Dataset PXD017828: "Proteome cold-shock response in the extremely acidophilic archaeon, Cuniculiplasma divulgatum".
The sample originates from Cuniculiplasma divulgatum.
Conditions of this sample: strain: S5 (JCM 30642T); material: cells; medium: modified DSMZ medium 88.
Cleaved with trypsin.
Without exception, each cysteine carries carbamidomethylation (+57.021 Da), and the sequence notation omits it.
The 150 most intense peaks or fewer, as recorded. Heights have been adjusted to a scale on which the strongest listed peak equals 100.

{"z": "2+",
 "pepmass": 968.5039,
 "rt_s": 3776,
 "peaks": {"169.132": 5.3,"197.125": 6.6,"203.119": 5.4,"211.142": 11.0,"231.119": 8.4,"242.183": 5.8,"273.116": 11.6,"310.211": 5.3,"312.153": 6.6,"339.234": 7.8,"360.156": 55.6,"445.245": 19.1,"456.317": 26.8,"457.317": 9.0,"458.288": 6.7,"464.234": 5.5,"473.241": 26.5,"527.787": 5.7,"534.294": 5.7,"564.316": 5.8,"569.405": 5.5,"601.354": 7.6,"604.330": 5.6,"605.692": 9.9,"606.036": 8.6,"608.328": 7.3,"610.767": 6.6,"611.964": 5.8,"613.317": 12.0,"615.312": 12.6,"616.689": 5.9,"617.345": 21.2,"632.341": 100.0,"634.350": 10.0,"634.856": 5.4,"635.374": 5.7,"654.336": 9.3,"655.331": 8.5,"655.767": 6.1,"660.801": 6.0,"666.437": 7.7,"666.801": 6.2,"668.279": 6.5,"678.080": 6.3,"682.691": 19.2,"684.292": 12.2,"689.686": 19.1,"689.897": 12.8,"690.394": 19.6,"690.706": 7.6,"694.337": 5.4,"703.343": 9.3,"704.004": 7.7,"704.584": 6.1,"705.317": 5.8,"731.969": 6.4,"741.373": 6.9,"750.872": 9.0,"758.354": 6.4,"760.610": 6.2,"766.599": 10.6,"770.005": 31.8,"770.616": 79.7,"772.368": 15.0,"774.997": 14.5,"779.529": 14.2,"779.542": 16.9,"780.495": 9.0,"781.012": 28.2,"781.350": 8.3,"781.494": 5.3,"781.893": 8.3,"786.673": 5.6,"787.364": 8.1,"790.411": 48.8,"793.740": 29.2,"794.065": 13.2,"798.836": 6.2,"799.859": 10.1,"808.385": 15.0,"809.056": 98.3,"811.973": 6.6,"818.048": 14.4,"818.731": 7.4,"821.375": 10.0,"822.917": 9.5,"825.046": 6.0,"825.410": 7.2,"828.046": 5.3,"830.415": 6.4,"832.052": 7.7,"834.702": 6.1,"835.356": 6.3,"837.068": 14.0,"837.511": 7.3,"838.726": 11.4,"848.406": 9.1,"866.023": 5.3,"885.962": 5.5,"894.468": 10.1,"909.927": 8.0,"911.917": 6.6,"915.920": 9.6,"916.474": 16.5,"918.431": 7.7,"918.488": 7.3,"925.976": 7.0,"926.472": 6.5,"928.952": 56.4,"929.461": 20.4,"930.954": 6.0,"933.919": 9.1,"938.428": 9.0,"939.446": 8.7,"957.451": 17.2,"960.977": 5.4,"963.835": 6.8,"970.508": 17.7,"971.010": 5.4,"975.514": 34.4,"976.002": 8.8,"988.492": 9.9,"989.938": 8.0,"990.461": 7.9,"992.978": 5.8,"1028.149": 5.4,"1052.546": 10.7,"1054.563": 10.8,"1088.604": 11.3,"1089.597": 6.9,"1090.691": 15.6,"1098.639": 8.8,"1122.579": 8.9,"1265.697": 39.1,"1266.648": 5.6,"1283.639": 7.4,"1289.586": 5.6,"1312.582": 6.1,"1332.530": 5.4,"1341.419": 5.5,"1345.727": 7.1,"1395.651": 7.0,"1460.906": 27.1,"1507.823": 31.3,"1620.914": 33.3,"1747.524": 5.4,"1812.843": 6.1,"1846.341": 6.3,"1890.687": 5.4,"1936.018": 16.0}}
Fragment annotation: y_11++ 601.354, y_6-H2O 632.341, b_8-H2O 830.415, b_8 848.406, y_9 975.514, y_10 1088.604, parent 1936.018
Matches:
  LYTQDGGILPIDSPYGVK | 60%